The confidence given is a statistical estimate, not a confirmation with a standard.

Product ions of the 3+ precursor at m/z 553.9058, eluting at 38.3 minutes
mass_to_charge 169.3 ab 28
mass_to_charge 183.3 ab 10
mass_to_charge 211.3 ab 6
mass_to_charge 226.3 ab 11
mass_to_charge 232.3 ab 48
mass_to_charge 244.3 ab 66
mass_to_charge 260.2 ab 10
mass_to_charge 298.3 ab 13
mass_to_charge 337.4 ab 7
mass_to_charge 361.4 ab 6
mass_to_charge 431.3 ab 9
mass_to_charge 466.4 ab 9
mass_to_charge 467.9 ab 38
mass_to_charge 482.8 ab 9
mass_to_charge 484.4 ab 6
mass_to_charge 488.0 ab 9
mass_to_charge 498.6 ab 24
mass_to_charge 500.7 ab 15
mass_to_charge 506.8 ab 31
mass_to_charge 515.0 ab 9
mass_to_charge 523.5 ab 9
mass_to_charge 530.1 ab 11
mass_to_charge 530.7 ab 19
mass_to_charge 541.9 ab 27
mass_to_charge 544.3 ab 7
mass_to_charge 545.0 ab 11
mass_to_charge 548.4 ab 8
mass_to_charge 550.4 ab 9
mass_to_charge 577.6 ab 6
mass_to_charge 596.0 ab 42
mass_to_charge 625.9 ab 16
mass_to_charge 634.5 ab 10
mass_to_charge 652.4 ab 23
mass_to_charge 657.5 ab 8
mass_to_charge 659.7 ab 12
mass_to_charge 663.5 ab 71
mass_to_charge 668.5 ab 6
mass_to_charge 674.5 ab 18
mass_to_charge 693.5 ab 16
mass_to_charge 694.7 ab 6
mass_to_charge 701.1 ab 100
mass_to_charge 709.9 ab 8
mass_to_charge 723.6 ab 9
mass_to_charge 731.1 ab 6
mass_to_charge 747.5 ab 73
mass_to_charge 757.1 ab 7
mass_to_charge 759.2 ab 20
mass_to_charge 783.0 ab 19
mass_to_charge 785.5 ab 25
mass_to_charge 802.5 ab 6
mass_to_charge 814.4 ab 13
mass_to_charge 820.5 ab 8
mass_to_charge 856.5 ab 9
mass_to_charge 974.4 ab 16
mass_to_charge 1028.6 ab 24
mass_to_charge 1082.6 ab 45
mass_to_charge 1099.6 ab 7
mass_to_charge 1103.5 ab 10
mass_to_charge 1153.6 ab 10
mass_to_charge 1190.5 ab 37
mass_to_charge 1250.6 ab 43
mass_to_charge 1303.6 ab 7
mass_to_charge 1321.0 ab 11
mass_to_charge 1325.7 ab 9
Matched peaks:
* 232.3 = y2
* 260.2 = b2
* 361.4 = y3
* 467.9 = y12+++
* 488.0 = y8++
* 500.7 = y13+++
* 523.5 = b9-H2O++
* 548.4 = precursor-H2O+++
* 596.0 = y10++
* 652.4 = y11++
* 668.5 = b6-H2O
* 701.1 = y12++
* 814.4 = y7
* 974.4 = y8
* 1103.5 = y9
* 1190.5 = y10
* 1303.6 = y11
Best match: C[Carbamidomethyl]VPLSEC[Carbamidomethyl]GC[Carbamidomethyl]VHEGR
Estimated confidence: 99%
Molecular formula: C65H106N22O23S3 | Theoretical neutral mass: 1658.6963 Da | Mass error: -0.5 ppm | Intensity explained: 33% | Protein match: IgGFc-binding protein-like (LOC110091486, A0A6J0VEL6) | Protein positions: 879-892 | Organism: Pogona vitticeps

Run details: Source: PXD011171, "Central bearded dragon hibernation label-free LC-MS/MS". Sample from Pogona vitticeps. Enzyme: trypsin. Instrument of acquisition: Orbitrap Fusion Lumos. Fragment tolerance: 0.5 m/z.